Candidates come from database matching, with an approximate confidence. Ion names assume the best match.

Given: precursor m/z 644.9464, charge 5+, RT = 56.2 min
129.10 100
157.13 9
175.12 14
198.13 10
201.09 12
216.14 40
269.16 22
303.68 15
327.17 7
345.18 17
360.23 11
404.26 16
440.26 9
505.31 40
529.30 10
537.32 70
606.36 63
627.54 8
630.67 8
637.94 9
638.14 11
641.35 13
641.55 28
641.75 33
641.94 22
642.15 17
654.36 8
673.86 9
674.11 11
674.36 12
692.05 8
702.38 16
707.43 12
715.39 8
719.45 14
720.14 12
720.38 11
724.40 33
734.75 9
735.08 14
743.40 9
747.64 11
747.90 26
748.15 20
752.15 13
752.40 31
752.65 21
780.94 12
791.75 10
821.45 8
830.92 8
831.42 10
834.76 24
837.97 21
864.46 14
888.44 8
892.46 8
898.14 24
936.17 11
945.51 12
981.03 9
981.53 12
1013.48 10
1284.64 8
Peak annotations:
y1 +R	175.12
y3 +TK	404.26
y4 +T	505.31
y5 +T	606.36
y5 2+	303.68
y6 +L	719.45
y6 2+	360.23
y12 2+	724.40
y13 2+ +I	780.94
y14 2+ +N	837.97
y16 2+ +SQ	945.51
y16 3+	630.67
y17 2+ +A	981.03
y17 3+	654.36
y18 3+ +L	692.05
y19 3+ +K	734.75
y21 3+ +EM	821.45
y22 3+ +E	864.46
y23 3+ +T	898.14
y27 5+	627.54
b2 +SK	216.14
b3 +E	345.18
b5 +AL	529.30
b8 +TEE	888.44
b15 2+	830.92
b21 3+	791.75
b22 3+ +E	834.76
y12-H2O 2+	715.39
b2-H2O	198.13
b3-H2O	327.17
p-H2O 5+	641.35
p-NH3 5+	641.55
internal EA	201.09
p-NH3 5+ iso1	641.75
p-NH3 5+ iso2	641.94
p-NH3 5+ iso3	642.15
y19 3+ iso1	735.08
b15 2+ iso1	831.42
y17 2+ iso1	981.53
Likeliest peptide: SKEALTEEMKLASQNISRLQDELTTTKR
Posterior probability: 99%
Other contenders: none close
PTMs: none
Chemical formula: C134H234N40O49S
Calculated mass: 3219.6769 Da
Matched intensity: 58%
Taxon: Homo sapiens
Precursor neutral mass: 3219.696 Da

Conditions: This one is from Homo sapiens. The proteins had been digested by trypsin. The method of fragmentation was HCD.